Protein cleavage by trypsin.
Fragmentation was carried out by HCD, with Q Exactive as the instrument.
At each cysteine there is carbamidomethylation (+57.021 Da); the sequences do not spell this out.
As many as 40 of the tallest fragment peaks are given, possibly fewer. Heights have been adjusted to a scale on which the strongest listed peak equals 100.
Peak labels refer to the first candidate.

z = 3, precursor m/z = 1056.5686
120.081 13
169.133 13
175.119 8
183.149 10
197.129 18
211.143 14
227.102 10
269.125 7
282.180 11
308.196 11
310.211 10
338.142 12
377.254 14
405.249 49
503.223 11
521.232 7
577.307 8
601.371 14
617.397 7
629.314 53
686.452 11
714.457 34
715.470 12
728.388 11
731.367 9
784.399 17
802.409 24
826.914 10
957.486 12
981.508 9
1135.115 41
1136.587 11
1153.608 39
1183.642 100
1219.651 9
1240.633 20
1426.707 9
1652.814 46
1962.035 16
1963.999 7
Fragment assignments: 175.119 = y1 +R | 629.314 = y5 | 728.388 = y6 +V | 957.486 = y8 +TQ | 1153.608 = y10 +PV | 577.307 = y10²⁺ | 1240.633 = y11 +S | 1426.707 = y12 +W | 1652.814 = y14 +PE | 826.914 = y14²⁺ | 1962.035 = y17 +PVL | 981.508 = y17²⁺ | 1135.115 = y20²⁺ +PPL | 1183.642 = y21²⁺ +P | 521.232 = b6 | 731.367 = b8 +PL | 802.409 = b9 +A | 1136.587 = y10-NH3 | 269.125 = b4-H2O | 503.223 = b6-H2O | 784.399 = b9-H2O | 169.133 = int PV-CO | 183.149 = int PL-CO | 197.129 = int PV | 211.143 = int PL | 227.102 = int PE | 282.180 = int PLA | 308.196 = int PPL | 310.211 = int LPV | 405.249 = int PPPL | 601.371 = int PPPLPV | 617.397 = int PPLPVL | 120.081 = immonium F
Suggested sequence: AAGSFSPLAPPPLPVLPEWSPVTQVPGHYR
Certainty: probable
PTMs: none
Formula: C150H223N37O39
Precursor mass error: +7.4 ppm
Backbone bonds with an ion: 13 of 29
Neutral mass: 3166.684 Da
Residues the ladder does not order: A1-S6, P7-L8, P11-L13, P14-L16, P17-E18, P21-V22, T23-Q24, P26-Y29